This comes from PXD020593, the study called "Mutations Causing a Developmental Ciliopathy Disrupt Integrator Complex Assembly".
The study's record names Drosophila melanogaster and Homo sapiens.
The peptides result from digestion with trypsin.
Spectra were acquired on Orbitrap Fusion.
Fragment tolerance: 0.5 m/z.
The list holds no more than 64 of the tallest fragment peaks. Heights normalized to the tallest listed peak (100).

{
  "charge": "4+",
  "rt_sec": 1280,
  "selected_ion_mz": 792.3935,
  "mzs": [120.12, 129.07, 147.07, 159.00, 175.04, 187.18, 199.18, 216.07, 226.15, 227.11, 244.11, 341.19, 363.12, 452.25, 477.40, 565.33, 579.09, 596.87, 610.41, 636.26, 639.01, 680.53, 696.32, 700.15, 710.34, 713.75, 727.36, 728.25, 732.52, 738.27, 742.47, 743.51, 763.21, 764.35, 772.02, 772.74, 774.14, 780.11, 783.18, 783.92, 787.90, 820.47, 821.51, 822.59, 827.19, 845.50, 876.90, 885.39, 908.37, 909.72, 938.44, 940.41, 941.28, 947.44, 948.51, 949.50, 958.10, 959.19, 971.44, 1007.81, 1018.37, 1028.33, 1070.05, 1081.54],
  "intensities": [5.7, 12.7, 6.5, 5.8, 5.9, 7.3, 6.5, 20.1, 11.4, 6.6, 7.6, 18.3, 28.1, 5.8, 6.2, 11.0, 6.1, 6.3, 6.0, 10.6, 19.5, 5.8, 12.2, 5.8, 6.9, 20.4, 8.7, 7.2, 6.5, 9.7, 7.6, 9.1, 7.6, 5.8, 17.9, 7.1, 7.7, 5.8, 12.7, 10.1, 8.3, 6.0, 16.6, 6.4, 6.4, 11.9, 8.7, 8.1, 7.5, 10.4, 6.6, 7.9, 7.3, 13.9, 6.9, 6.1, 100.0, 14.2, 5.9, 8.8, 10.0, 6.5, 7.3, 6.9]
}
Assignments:
- 175.04: y1
- 820.47: y8
- 743.51: y14²⁺
- 772.02: y15²⁺
- 821.51: y16²⁺
- 885.39: y17²⁺
- 1070.05: y21²⁺
- 713.75: y21³⁺
- 226.15: b4²⁺
- 696.32: b7
- 971.44: b10
- 1028.33: b11
- 947.44: b20²⁺
- 783.18: b24³⁺
- 787.90: precursor-H2O⁴⁺
Possible peptides:
1) HVTLMGGMGSGPGSQQVGPNVHMSPAVAGLHR: very likely
PTMs: none; Intensity explained: 24%; Cleavages seen: 11 of 31; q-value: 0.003; Organism: Drosophila melanogaster